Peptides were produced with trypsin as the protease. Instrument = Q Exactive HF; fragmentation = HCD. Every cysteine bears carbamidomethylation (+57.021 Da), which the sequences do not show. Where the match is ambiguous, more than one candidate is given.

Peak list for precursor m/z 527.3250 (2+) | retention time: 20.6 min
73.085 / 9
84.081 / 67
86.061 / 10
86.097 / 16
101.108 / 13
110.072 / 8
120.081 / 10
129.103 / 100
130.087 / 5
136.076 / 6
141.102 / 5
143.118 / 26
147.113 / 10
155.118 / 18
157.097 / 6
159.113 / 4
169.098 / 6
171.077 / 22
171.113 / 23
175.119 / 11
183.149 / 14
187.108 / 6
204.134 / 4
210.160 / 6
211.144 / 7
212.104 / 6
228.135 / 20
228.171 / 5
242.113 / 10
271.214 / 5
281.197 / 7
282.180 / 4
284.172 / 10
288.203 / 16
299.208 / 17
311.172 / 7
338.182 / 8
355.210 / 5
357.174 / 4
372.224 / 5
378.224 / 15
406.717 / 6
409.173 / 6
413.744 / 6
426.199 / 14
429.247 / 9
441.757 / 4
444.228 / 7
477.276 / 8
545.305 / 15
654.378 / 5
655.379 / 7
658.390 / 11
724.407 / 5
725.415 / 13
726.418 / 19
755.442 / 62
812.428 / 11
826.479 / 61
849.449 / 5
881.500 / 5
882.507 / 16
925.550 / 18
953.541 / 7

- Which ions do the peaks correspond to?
  175.12 y1 | 288.20 y2 | 545.31 y5 | 658.39 y6 | 755.44 y7 | 378.22 y7^2 | 826.48 y8 | 413.74 y8^2 | 925.55 y9 | 228.17 b2 | 299.21 b3 | 210.16 b2-H2O | 211.14 b2-NH3 | 281.20 b3-H2O | 282.18 b3-NH3 | 101.11 a1 | 271.21 a3 | 84.08 immonium K-NH3 | 86.10 immonium L/I

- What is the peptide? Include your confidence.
  KVAPLGAELR (99%)

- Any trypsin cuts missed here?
  Total missed: 1 (after K1).